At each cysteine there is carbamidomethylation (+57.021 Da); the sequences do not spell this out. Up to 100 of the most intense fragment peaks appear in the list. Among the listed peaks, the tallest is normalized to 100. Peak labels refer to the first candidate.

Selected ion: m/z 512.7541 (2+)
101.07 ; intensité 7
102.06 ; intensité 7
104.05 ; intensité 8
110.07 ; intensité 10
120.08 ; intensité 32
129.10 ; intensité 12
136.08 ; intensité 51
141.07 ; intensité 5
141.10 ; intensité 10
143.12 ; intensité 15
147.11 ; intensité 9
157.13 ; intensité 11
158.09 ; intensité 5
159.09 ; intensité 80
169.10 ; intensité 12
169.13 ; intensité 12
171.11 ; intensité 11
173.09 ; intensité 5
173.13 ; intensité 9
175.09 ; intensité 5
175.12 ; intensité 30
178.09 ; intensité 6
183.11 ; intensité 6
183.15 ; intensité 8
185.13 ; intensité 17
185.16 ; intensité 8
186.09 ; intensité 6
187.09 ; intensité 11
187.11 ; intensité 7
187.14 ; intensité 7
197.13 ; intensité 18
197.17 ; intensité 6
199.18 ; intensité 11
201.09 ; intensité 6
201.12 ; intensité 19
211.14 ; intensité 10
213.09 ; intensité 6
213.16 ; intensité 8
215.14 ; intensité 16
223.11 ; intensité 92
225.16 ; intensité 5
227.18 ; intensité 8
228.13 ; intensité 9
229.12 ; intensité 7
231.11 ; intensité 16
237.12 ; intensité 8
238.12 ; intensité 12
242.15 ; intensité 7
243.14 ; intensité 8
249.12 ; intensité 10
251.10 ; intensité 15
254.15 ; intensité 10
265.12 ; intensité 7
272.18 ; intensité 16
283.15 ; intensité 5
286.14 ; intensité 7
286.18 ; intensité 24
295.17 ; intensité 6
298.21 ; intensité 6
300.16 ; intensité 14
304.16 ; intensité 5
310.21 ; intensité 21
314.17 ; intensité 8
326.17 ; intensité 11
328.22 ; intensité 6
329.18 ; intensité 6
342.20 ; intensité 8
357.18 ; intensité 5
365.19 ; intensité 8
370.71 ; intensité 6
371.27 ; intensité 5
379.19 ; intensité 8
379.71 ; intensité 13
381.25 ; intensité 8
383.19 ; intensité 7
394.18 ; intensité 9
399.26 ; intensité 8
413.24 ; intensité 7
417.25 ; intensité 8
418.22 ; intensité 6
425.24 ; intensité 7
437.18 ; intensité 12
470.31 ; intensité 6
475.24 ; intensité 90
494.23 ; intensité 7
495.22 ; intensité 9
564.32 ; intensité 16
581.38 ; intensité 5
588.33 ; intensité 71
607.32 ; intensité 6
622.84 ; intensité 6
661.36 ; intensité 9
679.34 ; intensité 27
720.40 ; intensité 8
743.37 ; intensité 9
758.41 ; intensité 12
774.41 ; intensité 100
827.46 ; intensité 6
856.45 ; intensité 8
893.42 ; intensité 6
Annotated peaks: immonium Y = 136.08; int(LG-CO) = 143.12; y_1-NH3 = 158.09; immonium W = 159.09; int(LG) = 171.11; y_1 = 175.12; a_2 = 223.11; int(LGG) = 228.13; b_2 = 251.10; y_6-NH3^2 = 379.19; y_3 = 418.22; b_3 = 437.18; y_4 = 475.24; y_5 = 588.33; y_6 = 774.41
Candidate sequences:
1) SYWLGGWR, 0.98
Chemical formula: C50H65N13O11
Calculated mass: 1023.4926 Da
Intensity explained: 43%
Bonds covered: 5 of 7
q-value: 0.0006
Protein match: Ribosome modulation factor (rmf, Q9KRZ9)
Location: 38-45
Taxon: Vibrio cholerae
Stretches of unproven order: S1-Y2, G6-W7

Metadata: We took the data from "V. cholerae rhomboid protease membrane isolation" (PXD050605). The sample originates from Vibrio cholerae O1 biovar El Tor str. N16961. Membrane fractions of Vibrio cholerae wild type, a glpG deletion mutant and an rssP insertion mutant were compared by label-free proteomics. The aim was to find proteins that need the rhomboid proteases GlpG or RssP for membrane localization. The peptides result from digestion with trypsin. The measurements were made on Orbitrap Fusion Lumos.